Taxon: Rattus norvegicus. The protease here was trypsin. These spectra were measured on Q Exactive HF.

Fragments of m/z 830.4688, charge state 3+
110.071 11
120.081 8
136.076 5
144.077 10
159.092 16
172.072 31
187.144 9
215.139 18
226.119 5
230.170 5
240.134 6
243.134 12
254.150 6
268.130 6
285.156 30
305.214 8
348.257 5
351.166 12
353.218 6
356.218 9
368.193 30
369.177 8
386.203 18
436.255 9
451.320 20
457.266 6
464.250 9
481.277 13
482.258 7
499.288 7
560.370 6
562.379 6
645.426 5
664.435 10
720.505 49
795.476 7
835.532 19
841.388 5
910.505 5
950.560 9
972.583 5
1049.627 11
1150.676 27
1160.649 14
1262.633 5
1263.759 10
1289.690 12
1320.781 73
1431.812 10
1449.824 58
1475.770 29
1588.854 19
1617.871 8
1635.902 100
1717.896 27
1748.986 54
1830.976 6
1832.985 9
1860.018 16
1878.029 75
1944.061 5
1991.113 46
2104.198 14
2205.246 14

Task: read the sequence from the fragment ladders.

The precursor sits at m/z 830.4688 with charge 3+, so the neutral mass is 2488.385 Da.

Series: y; read from: C-terminus; start: water plus a proton (19.018):
y1 451.320: +432.302 = K(+304.21)
y3 720.505: +269.185 = a gap consistent with L/I + R
y4 835.532: +115.027 = D
y5 950.560: +115.028 = D
y6 1049.627: +99.067 = V
y7 1150.676: +101.049 = T
y8 1263.759: +113.083 = L/I
y9 1320.781: +57.022 = G
y10 1449.824: +129.043 = E
y11 1635.902: +186.078 = W
y12 1748.986: +113.084 = L/I
y13 1878.029: +129.043 = E
y14 1991.113: +113.084 = L/I
y15 2104.198: +113.085 = L/I
y16 2205.246: +101.048 = T
Last y ion to whole peptide (MH+): 284.15 = a gap consistent with F + H, or Q + R

b ions: N-terminus first, starting mass one proton (1.007):
b2 172.072: +171.065 = a gap consistent with G + N
b3 285.156: +113.084 = L/I
b4 386.203: +101.047 = T
b5 499.288: +113.085 = L/I

That gives <171.065>LTLLELWEGLTVDD<269.185>K(+304.21); these steps do not settle the rest. Read L as L or I.

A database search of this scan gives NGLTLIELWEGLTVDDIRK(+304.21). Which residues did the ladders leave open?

The gap of 171.065 is NG, calculated 171.064.
The gap of 269.185 is IR, calculated 269.185.
Calculated mass 2488.386 Da; observed 2488.385 Da.

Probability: 99%
Labelled peaks: 451.320 [y1] | 720.505 [y3] | 835.532 [y4] | 950.560 [y5] | 1049.627 [y6] | 1150.676 [y7] | 1263.759 [y8] | 1320.781 [y9] | 1449.824 [y10] | 1635.902 [y11] | 1748.986 [y12] | 1878.029 [y13] | 1991.113 [y14] | 2104.198 [y15] | 2205.246 [y16] | 172.072 [b2] | 285.156 [b3] | 386.203 [b4] | 499.288 [b5] | 1431.812 [y10-H2O] | 1860.018 [y13-H2O] | 268.130 [b3-NH3] | 368.193 [b4-H2O] | 369.177 [b4-NH3] | 481.277 [b5-H2O] | 482.258 [b5-NH3] | 144.077 [a2] | 187.144 [internal-LT-CO] | 215.139 [internal-LT] | 243.134 [internal-IE] | 356.218 [internal-LIE] | 457.266 [internal-TLIE] | 159.092 [immonium W] | 305.214 [intact tag]